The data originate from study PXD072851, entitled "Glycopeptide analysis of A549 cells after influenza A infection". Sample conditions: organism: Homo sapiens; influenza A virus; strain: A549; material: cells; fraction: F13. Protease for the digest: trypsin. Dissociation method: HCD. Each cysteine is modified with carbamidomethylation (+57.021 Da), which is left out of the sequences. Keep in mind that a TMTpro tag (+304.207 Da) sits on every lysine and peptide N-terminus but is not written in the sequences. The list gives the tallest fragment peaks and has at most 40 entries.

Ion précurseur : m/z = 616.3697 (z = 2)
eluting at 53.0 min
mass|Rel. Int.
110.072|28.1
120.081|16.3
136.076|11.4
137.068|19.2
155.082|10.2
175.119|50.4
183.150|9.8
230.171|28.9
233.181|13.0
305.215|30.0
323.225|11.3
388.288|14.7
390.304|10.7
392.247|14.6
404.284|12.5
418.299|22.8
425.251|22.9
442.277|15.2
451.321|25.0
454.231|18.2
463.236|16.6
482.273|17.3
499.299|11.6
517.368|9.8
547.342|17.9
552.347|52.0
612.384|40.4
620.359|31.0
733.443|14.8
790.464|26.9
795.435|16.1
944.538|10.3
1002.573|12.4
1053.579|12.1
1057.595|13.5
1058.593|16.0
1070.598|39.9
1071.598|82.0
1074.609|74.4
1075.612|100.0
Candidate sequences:
1) SVELGPGLR, almost certain, 99%
Modified residues: only the fixed ones; Molecular formula: C48[13C]7H95N13[15N]2O16; Calculated mass: 1230.7257 Da; Bond coverage: 6 of 8; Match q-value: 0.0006; Taxon: Homo sapiens; Precursor neutral mass: 1230.725 Da; Order taken from the database: V2-E3, P6-G7
Assignments:
175.119: y1
442.277: y4
499.299: y5
612.384: y6
392.247: b1
620.359: b3
733.443: b4
790.464: b5
944.538: b7
425.251: y4-NH3
482.273: y5-NH3
305.215: cleaved tag